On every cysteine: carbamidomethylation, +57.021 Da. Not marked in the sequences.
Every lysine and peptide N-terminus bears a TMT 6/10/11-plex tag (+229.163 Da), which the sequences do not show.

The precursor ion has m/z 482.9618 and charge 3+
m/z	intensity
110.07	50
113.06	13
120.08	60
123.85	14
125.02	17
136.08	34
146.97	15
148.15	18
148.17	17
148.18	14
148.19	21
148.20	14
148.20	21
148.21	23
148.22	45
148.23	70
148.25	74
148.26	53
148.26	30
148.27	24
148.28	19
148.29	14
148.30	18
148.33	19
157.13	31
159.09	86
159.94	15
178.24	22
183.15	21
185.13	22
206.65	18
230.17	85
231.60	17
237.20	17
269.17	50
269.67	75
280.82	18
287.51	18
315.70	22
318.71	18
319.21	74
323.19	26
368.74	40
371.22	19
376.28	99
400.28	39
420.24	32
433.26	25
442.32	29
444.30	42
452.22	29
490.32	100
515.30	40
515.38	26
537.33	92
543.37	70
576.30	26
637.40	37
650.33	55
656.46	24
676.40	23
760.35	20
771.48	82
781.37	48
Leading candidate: LTVLDWNK [very high, 99%]
Formula: C62[13C]8H113N13[15N]2O17
Error: -0.8 ppm
Share of listed intensity explained: 27%
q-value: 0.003
Protein match: N-acetyltransferase domain-containing protein (SAT2, A0ABI8A9H5)
Protein positions: 267-274
Neutral mass: 1445.864 Da
Residues the ladder does not order: L1-T2
Explained peaks: 376.28 -> y1, 490.32 -> y2, 676.40 -> y3, 444.30 -> b2, 543.37 -> b3, 656.46 -> b4, 771.48 -> b5, 515.38 -> a3, 159.09 -> immonium W, 230.17 -> tag ion

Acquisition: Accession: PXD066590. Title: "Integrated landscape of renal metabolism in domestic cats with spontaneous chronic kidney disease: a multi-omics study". The sample was obtained from Felis catus. Conditions of this sample: material: kidney medulla. The peptides come from proteins digested with trypsin. The mass spectrometer was Orbitrap Fusion Lumos.